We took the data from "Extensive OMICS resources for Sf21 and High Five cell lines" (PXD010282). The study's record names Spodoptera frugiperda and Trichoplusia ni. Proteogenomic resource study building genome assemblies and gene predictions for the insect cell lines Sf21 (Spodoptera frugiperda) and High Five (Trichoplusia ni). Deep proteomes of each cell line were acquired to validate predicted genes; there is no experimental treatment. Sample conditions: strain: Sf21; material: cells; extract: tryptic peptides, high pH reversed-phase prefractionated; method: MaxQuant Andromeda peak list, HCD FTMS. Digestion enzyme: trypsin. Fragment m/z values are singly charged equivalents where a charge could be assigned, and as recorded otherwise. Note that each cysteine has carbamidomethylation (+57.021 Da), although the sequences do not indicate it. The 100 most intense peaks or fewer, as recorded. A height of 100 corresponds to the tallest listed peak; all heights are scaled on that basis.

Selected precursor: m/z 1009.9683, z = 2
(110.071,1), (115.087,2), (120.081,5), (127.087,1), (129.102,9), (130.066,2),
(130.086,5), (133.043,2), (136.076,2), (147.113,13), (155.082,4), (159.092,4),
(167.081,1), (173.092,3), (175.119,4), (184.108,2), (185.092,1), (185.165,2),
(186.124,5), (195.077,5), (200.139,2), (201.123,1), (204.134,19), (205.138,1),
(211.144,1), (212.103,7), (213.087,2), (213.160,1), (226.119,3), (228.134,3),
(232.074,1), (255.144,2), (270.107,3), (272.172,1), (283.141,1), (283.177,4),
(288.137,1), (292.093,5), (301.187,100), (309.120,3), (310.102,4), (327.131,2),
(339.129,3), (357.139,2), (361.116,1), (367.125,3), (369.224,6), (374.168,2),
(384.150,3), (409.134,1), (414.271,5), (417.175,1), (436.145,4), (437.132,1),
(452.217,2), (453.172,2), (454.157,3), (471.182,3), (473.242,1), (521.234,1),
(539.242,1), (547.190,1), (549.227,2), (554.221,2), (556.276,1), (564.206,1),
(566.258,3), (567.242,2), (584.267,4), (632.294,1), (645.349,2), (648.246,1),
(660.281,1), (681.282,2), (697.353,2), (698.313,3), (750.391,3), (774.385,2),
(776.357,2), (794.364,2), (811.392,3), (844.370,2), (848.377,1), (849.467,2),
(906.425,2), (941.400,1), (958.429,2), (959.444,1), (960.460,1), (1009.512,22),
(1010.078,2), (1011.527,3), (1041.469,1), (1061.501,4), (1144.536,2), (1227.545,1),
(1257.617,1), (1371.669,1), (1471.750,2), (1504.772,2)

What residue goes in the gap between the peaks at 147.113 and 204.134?
Measured gap 57.021 versus residue mass 57.021: a match to glycine (G).

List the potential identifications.
NPDGSLNLM[Oxidation]TWECAIPGK
Match confidence: 0.99

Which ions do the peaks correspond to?
int. PG-CO 127.087, y1-H2O 129.102, y1-NH3 130.086, C(cam) immonium 133.043, y1 147.113, int. PG 155.082, W immonium 159.092, a2 184.108, int. PD-CO 185.092, y2-H2O 186.124, b2-NH3 195.077, int. LN-CO 200.139, int. SL 201.123, y2 204.134, y2 13C 205.138, int. IP 211.144, b2 212.103, int. PD 213.087, int. LN 228.134, int. CA 232.074, int. PDG 270.107, y3-H2O 283.177, y3 301.187, b3-H2O 309.120, b3-NH3 310.102, b3 327.131, int. PDGS 357.139, int. ECA 361.116, b4-NH3 367.125, b4 384.150, y4 414.271, int. TWE 417.175, b5-H2O 453.172, b5-NH3 454.157, b5 471.182, a6 556.276, b6-H2O 566.258, b6-NH3 567.242, b6 584.267, b7-NH3 681.282, b7 698.313, y7 774.385, b8-NH3 794.364, b8 811.392, b9-NH3 941.400, b9 958.429, y8 960.460, b10-H2O 1041.469, y9 1061.501, b11-H2O 1227.545, y12-CH4SO 1371.669

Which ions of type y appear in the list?
y1, y2, y3, y4, y7, y8 and y9.